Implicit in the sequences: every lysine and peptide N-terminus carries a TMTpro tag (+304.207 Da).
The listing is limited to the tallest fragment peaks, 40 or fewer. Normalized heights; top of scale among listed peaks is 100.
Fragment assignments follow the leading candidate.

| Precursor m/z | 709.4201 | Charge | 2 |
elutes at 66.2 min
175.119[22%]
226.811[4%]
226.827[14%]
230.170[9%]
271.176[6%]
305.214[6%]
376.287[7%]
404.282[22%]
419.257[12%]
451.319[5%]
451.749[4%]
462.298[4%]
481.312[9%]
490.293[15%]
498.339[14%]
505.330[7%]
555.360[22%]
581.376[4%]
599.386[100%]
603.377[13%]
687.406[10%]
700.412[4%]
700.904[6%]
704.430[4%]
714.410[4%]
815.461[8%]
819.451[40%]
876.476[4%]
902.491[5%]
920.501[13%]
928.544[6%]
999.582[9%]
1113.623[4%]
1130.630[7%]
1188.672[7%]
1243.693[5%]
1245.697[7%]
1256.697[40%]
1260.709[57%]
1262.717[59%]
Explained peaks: y1 +R (175.12), y4 +PLL (498.34), y5 +T (599.39), y6 +D (714.41), y7 +T (815.46), y8 +I (928.54), y9 +A (999.58), b1 +N (419.26), b2 +A (490.29), b3 +I (603.38), b4 +T (704.43), b5 +D (819.45), b6 +T (920.50), b8 +PL (1130.63), y2-NH3 (271.18), y4-NH3 (481.31), y5-H2O (581.38), b6-H2O (902.49), a2 (462.30), p-H2O++ (700.41), p-NH3++ (700.90), cleaved tag (305.21)
Best match: NAITDTPLLR, probability 99%
PTMs: only the fixed ones
Molecular formula: C56[13C]7H109N15[15N]2O19
Monoisotopic mass: 1416.8261 Da
Precursor error: -0.3 ppm
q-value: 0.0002
Measured neutral mass: 1416.826 Da

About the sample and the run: Protease: trypsin. Data acquired on Orbitrap Fusion Lumos.